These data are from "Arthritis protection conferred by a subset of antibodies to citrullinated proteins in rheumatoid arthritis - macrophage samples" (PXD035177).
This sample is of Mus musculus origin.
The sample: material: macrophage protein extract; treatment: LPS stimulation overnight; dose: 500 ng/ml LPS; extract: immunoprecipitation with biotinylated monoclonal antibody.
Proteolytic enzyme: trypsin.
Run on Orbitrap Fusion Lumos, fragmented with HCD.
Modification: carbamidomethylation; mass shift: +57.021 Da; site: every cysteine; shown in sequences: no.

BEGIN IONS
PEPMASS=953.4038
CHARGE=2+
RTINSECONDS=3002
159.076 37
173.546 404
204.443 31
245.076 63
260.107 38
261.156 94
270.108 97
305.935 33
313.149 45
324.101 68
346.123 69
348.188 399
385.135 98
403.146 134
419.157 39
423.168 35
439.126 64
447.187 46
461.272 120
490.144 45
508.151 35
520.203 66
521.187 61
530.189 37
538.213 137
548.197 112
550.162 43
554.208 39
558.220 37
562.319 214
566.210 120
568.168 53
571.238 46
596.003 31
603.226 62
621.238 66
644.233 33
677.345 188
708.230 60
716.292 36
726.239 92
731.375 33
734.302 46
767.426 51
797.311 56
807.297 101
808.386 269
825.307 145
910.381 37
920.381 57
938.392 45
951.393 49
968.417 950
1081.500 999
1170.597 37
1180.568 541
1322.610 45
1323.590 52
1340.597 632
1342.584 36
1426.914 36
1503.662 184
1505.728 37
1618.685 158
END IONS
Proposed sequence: GTEDYCVICMDTISNK
Certainty: almost certain
Chemical formula: C77H124N20O30S3 | Calculated mass: 1904.7954 Da | Precursor error: -1.3 ppm | Share of listed intensity explained: 80% | Cleavages seen: 13 of 15 | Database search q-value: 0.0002 | From protein: E3 ubiquitin-protein ligase DTX3L (Dtx3l, Q3UIR3) | Taxon: Mus musculus | Observed mass: 1904.793 Da | Order not fixed by the main ion series: G1-T2, N15-K16
Peaks accounted for:
- y2, 261.156
- y3, 348.188
- y4, 461.272
- y5, 562.319
- y6, 677.345
- y7, 808.386
- y8, 968.417
- y9, 1081.500
- y10, 1180.568
- y11, 1340.597
- y12, 1503.662
- y13, 1618.685
- b2, 159.076
- b4, 403.146
- b5, 566.210
- b6, 726.239
- b7, 825.307
- b8, 938.392
- y8-NH3, 951.393
- b3-H2O, 270.108
- b4-H2O, 385.135
- b5-H2O, 548.197
- b6-H2O, 708.230
- b7-H2O, 807.297
- b8-H2O, 920.381
- a5, 538.213
- a7, 797.311
- internal ED, 245.076
- internal CV, 260.107
- internal YC, 324.101
- internal TED, 346.123
- internal YCV, 423.168
- internal DYC, 439.126
- internal CMDT, 508.151
- internal EDYC, 568.168